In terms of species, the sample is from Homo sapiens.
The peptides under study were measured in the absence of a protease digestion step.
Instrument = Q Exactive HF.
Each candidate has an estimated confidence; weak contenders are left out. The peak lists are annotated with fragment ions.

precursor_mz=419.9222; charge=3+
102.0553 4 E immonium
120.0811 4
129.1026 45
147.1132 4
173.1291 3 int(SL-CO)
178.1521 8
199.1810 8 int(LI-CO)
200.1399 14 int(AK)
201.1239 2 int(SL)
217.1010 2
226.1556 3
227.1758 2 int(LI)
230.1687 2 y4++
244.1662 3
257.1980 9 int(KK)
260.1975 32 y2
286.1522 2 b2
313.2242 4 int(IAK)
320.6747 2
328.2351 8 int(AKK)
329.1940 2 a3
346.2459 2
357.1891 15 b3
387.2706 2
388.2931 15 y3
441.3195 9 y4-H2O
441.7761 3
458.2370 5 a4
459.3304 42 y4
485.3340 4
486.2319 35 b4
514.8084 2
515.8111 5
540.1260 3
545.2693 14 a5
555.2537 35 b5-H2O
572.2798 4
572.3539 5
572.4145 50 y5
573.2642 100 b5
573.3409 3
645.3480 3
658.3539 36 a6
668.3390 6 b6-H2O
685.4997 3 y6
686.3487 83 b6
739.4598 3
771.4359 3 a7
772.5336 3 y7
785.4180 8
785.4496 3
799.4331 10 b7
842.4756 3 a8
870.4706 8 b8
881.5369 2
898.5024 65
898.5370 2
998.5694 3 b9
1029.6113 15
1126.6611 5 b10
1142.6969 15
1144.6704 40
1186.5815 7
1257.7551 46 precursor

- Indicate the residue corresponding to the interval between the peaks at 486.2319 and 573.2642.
  Peak-to-peak difference 87.0323; matches serine (S), residue mass 87.0320.

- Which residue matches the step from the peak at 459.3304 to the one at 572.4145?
  A gap of 113.0841 fits leucine or isoleucine (L/I), residue mass 113.0841.

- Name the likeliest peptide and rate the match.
  REAESLIAKKI
Confidence: very high, 99%

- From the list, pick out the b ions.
  b2, b3, b4, b5, b6, b7, b8, b9 and b10.

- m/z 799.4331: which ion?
  m/z 799.4331 is assigned as b7, that is, the first 7 residues (REAESLI), charge 1+.

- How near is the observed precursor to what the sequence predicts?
  The deviation from the calculated m/z of 419.9224 is -0.4 ppm.